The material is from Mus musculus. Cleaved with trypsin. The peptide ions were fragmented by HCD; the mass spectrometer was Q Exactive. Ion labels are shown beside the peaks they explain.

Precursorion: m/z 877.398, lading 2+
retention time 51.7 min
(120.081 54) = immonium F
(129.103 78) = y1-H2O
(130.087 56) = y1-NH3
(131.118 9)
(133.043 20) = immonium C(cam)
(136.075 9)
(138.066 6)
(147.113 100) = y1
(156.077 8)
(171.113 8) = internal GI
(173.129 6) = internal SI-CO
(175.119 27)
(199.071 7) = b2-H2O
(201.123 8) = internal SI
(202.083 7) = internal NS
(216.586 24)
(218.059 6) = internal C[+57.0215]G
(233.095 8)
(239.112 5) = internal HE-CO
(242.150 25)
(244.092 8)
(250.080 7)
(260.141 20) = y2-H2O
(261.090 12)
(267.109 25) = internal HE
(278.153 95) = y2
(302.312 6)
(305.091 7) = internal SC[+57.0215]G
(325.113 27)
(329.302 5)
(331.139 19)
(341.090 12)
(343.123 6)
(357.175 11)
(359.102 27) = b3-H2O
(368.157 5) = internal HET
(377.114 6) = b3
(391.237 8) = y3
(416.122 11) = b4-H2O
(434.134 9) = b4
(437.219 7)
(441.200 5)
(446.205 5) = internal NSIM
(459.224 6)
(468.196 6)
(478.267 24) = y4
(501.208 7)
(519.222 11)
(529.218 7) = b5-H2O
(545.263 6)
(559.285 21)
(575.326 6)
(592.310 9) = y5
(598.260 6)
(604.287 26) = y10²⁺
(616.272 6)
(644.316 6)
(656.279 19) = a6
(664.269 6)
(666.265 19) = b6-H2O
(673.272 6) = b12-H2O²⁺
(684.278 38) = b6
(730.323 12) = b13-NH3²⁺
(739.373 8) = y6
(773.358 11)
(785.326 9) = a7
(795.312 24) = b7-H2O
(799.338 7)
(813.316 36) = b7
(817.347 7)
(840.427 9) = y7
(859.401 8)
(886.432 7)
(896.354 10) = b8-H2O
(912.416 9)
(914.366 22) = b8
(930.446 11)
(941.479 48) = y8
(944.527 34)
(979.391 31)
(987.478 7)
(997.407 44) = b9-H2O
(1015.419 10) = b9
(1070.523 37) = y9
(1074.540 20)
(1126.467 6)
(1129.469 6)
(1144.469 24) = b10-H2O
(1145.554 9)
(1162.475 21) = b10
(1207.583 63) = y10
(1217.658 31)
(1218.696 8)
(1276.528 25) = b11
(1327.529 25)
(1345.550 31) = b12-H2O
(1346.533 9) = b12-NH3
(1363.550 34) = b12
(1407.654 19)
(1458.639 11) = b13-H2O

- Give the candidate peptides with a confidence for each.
  1. ESC[+57.0215]GIHETTFNSIMK, secure

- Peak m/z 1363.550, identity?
  m/z 1363.550, ion b12, the first 12 residues (ESCGIHETTFNS), charge 1+.

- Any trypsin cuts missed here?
  Missed sites: 0.

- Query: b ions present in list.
  b3, b4, b6, b7, b8, b9, b10, b11 and b12.

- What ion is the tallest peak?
  The annotation at m/z 147.113 is y1, which stands for the last residue (K), charge 1+.